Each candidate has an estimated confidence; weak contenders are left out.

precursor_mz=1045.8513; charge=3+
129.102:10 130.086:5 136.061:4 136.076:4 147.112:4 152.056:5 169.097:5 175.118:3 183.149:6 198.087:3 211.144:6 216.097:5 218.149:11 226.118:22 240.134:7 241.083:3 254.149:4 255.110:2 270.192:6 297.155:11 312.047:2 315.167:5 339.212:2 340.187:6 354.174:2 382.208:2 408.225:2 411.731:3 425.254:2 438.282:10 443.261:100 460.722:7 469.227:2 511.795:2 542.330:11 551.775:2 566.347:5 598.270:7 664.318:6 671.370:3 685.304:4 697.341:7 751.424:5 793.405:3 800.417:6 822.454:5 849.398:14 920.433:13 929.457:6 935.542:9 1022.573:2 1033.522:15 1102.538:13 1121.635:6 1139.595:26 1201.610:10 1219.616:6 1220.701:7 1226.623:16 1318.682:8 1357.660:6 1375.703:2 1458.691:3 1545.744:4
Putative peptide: RLS(ph)VQGQAISVVGSQSTMSPLEEEVPQAK (firm)
Modifications: phosphorylation on S3 | Chemical formula: C129H220N37O49PS | Protein match: Symplekin (Sympk, Q80X82) | Protein positions: 492-520 | Protein's organism: Mus musculus | Neutral mass: 3134.532 Da | Residues whose order the peaks leave open: R1-L2, S3-Q5, G6-Q7, S10-V11, S14-Q15, S16-T17, P20-L21, P26-Q27
Explained peaks:
  129.102 y1-H2O
  130.086 y1-NH3
  147.112 y1
  183.149 internal PL-CO
  198.087 internal SQ-H2O
  211.144 internal PL
  216.097 internal SQ
  218.149 y2
  226.118 internal PQ
  270.192 b2
  297.155 internal PQA
  339.212 b3-H3PO4
  340.187 internal PLE
  411.731 b8-H3PO4²⁺
  438.282 b4-H3PO4
  443.261 y4
  460.722 b8²⁺
  469.227 internal PLEE
  511.795 b10-H3PO4²⁺
  542.330 y5
  551.775 b10-H2O²⁺
  566.347 b5-H3PO4
  598.270 internal PLEEE
  664.318 b5
  671.370 y6
  697.341 internal PLEEEV
  751.424 b7-H3PO4
  800.417 y7
  822.454 b8-H3PO4
  849.398 b7
  920.433 b8
  929.457 y8
  935.542 b9-H3PO4
  1022.573 b10-H3PO4
  1033.522 b9
  1102.538 b10-H2O
  1121.635 b11-H3PO4
  1139.595 y10
  1201.610 b11-H2O
  1219.616 b11
  1220.701 b12-H3PO4
  1226.623 y11
  1318.682 b12
  1357.660 y12
  1375.703 b13
  1545.744 y14

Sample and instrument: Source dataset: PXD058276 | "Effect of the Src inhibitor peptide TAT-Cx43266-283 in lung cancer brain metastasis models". The specimen is from Mus musculus. Experimental condition: extract: phosphopeptides (titanium dioxide enrichment). Protease for the digest: trypsin. Data were collected on Q Exactive.